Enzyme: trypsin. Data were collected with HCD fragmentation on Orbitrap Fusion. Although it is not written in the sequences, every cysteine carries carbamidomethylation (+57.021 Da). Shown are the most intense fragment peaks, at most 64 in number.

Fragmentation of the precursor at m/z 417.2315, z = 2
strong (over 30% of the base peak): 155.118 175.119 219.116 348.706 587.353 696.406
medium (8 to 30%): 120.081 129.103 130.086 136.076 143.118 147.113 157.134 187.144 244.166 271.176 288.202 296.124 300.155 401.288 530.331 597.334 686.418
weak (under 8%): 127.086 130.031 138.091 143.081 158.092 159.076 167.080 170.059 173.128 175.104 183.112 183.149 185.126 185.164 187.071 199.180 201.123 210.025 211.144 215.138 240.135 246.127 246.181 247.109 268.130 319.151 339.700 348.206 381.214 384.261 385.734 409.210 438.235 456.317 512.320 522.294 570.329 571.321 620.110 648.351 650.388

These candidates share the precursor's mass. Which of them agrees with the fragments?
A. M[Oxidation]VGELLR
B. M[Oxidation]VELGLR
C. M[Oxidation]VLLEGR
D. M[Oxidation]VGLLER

A.

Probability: 0.99
Annotation: {"158.09": "y1-NH3", "159.08": "int(GE-CO)", "175.12": "y1", "183.11": "b2-CH4SO", "187.07": "int(GE)", "219.12": "a2", "240.14": "b3-CH4SO", "247.11": "b2", "271.18": "y2-NH3", "288.20": "y2", "300.16": "int(GEL)", "384.26": "y3-NH3", "401.29": "y3", "512.32": "y4-H2O", "530.33": "y4", "570.33": "y5-NH3", "587.35": "y5", "686.42": "y6"}